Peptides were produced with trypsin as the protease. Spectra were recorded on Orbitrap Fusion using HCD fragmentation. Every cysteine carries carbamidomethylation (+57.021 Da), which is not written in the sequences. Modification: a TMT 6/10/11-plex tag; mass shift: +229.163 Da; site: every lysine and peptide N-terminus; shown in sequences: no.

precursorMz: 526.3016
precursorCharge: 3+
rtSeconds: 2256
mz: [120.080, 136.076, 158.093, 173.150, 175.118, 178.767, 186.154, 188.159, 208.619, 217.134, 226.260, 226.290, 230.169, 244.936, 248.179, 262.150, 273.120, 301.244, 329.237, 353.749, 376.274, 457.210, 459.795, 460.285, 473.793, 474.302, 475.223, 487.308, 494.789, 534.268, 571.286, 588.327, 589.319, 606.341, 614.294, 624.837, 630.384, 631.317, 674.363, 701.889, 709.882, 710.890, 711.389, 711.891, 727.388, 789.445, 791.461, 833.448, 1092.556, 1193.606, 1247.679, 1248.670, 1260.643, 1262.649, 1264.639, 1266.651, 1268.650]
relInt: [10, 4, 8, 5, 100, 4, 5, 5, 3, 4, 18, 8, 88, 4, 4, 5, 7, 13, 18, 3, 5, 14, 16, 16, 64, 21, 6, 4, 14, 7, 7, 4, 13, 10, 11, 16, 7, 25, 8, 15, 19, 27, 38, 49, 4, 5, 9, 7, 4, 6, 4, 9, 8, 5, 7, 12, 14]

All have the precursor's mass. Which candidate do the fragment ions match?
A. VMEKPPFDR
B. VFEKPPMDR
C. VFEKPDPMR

VMEKPPFDR, listed as A. Series b and y, matched ions: 11 for A, 5 for B and 5 for C.

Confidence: 0.99
Fragment ions:
ion	m/z
y1	175.12
tag ion	230.17
b4^2	473.79
y5	631.32
b1	329.24
y8^2	624.84
b2	460.29
b8^2	701.89
internal-PPFD	457.21
y6^2	494.79
b3	589.32
a1	301.24
y5-NH3	614.29
immonium F	120.08
y8	1248.67
y1-NH3	158.09
y2-NH3	273.12
y4	534.27
internal-EK	487.31